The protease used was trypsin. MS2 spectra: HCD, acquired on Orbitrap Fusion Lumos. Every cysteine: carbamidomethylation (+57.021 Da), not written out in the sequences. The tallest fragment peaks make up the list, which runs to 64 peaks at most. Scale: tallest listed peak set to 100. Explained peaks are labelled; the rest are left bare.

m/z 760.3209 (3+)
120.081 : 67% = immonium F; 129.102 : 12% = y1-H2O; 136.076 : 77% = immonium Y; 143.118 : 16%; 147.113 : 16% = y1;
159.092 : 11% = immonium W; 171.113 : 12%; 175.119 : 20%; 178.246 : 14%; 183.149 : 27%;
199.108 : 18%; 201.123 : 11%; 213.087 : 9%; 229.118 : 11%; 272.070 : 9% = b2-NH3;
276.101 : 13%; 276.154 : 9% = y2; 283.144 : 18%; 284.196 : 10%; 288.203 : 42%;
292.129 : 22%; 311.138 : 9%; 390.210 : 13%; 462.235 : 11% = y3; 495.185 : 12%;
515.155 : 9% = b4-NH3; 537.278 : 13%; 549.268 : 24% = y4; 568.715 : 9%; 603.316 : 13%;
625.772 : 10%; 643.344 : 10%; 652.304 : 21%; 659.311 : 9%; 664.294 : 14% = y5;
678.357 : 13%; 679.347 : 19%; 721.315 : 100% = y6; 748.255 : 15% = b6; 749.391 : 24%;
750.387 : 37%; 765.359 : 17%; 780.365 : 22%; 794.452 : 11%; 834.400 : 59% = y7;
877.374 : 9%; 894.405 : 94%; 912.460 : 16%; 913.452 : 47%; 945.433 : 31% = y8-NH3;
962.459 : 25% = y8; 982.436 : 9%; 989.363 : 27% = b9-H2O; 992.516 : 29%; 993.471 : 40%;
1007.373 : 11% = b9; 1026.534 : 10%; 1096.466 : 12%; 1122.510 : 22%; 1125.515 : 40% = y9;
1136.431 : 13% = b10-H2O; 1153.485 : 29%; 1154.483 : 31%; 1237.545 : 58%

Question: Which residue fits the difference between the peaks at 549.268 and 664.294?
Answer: Gap of 115.026 observed, consistent with residue mass 115.027 for aspartate (D).

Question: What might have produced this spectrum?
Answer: QCQDSETGTFYQIGDSWEK
Match probability: 0.99

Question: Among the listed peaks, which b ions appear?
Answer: b6 and b9.

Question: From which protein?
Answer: Fibronectin (FN1, P02751), residues 560 to 578.

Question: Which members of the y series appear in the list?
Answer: y1, y2, y3, y4, y5, y6, y7, y8 and y9.

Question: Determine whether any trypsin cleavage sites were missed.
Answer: No.